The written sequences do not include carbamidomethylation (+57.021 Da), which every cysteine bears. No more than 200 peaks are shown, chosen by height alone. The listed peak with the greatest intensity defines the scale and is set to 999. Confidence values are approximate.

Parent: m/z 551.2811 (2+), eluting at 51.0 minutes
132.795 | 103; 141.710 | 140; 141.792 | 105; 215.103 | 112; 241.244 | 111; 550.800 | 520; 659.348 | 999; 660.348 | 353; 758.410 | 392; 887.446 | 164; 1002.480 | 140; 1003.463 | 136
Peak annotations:
659.348: y7
758.410: y8 +V
887.446: y9 +E
1002.480: y10 +D
215.103: b2 +VD
660.348: y7 M+1
Assignment: VDEVGGEALGR (prob. 0.90)
Formula: C45H76N14O18
Precursor error: +1.3 ppm
Intensity explained: 66%
Bond coverage: 4 of 10
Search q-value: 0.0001
Measured neutral mass: 1100.548 Da
Order not fixed by the main ion series: G5-R11

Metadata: The sample was obtained from Homo sapiens. Conditions of this sample: strain: HepG2; material: cell lysate; extract: anti-Flag pull-down; time: 24 h after adenovirus. Protease: trypsin. Instrument = Orbitrap Fusion; fragmentation = HCD.